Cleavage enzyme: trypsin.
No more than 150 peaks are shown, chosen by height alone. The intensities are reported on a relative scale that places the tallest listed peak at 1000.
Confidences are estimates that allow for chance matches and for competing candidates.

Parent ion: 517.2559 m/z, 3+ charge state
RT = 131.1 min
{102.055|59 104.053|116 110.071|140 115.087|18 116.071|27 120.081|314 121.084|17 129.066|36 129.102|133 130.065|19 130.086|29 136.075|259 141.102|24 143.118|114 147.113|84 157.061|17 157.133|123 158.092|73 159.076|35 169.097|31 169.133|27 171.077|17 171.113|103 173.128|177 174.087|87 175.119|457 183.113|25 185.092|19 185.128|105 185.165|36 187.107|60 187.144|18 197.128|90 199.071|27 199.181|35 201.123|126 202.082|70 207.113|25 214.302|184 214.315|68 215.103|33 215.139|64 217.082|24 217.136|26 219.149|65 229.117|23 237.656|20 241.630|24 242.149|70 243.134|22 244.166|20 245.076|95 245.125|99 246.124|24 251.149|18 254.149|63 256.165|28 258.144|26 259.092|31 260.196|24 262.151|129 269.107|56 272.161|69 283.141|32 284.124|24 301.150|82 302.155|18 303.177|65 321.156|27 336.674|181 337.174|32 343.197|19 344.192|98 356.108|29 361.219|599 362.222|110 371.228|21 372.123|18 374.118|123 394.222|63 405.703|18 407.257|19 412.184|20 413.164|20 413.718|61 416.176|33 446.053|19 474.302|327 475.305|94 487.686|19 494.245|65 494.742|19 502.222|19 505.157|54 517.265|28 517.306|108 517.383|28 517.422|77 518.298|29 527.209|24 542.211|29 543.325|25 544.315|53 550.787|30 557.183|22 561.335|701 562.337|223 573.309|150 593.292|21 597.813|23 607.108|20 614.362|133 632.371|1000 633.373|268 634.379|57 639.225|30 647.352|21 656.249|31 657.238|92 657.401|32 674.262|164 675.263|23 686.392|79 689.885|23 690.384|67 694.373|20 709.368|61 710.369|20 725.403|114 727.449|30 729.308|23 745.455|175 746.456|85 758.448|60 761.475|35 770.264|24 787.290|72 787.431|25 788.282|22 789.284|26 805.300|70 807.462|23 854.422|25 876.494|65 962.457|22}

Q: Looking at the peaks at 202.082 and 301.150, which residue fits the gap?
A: The gap amounts to 99.068; the matching residue is valine (V) at residue mass 99.068.

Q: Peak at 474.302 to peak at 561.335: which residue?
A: Taking the difference yields 87.033, in agreement with serine (S), residue mass 87.032.

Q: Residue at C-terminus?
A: Arginine, i.e. R.

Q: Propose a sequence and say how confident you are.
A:
  NSVDEEMIASIVSR: secure, 99%

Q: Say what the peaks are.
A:
mz,ion
102.055,Imm-E
104.053,Imm-M
157.133,IA-CO internal
158.092,y1-NH3
159.076,AS internal
169.097,SV-H2O internal
173.128,SI-CO internal
174.087,a2
175.119,y1
183.113,SI-H2O internal
185.128,IA internal
187.107,SV internal
201.123,SI internal
202.082,b2
215.103,VD internal
217.082,DE-CO internal
237.656,y4(2+)
245.076,DE internal
245.125,y2-NH3
254.149,IAS-H2O internal
259.092,EE internal
262.151,y2
272.161,IAS internal
283.141,b3-H2O
284.124,b3-NH3
301.150,b3
302.155,b3 13C
344.192,y3-NH3
356.108,DEE-H2O internal
361.219,y3
362.222,y3 13C
371.228,ASIV internal
374.118,DEE internal
416.176,b4
474.302,y4
475.305,y4 13C
505.157,DEEM internal
527.209,b5-H2O
543.325,y5-H2O
561.335,y5
562.337,y5 13C
614.362,y6-H2O
632.371,y6
633.373,y6 13C
634.379,y6 13C2
656.249,b6-H2O
657.238,b6-NH3
674.262,b6
675.263,b6 13C
727.449,y7-H2O
745.455,y7
746.456,y7 13C
787.290,b7-H2O
788.282,b7-NH3
805.300,b7
876.494,y8

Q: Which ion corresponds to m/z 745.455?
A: That peak, m/z 745.455, is y7: the last 7 residues (IASIVSR), charge 1+.

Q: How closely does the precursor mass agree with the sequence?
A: That is an error of +0.3 ppm, since the calculated m/z is 517.2557.

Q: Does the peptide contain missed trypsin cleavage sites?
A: It has none.

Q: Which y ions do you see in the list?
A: y1, y2, y3, y4, y5, y6, y7 and y8.